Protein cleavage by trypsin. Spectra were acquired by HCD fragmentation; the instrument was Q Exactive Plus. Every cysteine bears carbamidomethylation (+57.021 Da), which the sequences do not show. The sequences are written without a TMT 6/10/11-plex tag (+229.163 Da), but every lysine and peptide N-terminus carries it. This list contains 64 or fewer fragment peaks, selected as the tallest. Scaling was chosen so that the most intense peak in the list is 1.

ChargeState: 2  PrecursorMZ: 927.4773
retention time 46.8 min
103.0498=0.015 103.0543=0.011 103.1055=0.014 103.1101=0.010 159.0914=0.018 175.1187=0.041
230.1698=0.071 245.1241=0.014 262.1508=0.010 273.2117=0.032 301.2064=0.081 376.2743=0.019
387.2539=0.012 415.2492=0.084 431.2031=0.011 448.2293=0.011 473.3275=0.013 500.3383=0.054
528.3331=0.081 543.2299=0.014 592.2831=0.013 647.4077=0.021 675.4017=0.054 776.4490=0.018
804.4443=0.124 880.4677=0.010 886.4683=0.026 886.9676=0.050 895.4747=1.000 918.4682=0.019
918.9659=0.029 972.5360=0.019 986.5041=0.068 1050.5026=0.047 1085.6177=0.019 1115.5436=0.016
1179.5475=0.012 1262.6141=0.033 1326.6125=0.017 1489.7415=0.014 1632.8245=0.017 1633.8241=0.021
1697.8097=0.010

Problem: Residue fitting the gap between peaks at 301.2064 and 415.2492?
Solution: They sit 114.0428 apart, and that matches asparagine (N) (residue mass 114.0429).

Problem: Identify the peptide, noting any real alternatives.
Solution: ANIFEPALSM(ox)SWSR, 99%

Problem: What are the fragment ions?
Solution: 895.47 -> prec-CH4SO^2, 804.44 -> b5, 415.25 -> b2, 528.33 -> b3, 301.21 -> b1, 230.17 -> intact tag, 986.50 -> y9-CH4SO, 675.40 -> b4, 500.34 -> a3, 1050.50 -> y9, 175.12 -> y1, 1262.61 -> y11-CH4SO, 273.21 -> a1, 918.97 -> prec-NH3^2, 647.41 -> a4, 1085.62 -> b8, 972.54 -> b7, 918.47 -> prec-H2O^2, 776.45 -> a5, 159.09 -> imm. W, 1326.61 -> y11, 1115.54 -> y10-CH4SO, 245.12 -> y2-NH3, 1489.74 -> y13-CH4SO, 1179.55 -> y10, 387.25 -> a2, 448.23 -> y3, 431.20 -> y3-NH3, 262.15 -> y2

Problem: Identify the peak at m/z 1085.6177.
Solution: That peak, m/z 1085.6177, is b8: the first 8 residues (ANIFEPAL), charge 1+.